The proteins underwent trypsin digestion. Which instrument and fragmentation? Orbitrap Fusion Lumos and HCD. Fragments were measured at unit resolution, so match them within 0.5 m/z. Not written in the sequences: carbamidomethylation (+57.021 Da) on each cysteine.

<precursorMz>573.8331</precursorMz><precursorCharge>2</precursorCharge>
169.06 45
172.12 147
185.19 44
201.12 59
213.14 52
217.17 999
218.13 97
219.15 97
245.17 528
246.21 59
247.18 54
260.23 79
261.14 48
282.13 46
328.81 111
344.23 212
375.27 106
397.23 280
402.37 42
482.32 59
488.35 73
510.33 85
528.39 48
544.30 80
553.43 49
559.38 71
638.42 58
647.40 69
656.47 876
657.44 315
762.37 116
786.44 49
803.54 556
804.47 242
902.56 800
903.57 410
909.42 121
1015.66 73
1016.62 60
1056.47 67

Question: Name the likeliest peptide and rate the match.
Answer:
  MIVFPAIDLK: very high, 99%

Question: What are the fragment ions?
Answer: a2+ = 217.17, y6+ = 656.47, y8+ = 902.56, y7+ = 803.54, b2+ = 245.17, y8+ isotope = 903.57, y6+ isotope = 657.44, y7+ isotope = 804.47, b3+ = 344.23, y6++ = 328.81, y3+ = 375.27, y2+ = 260.23, y4+ = 488.35, y9+ = 1015.66, y5+ = 559.38, y6-H2O+ = 638.42, y7-NH3+ = 786.44, y7++ = 402.37

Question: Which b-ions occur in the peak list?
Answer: b2 and b3.

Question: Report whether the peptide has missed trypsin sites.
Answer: No, none.

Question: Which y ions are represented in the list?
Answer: y2, y3, y4, y5, y6, y7, y8 and y9.

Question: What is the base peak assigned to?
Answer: The peak at m/z 217.17 is the ion a2+, which here means the first 2 residues (MI), charge 1+, minus CO.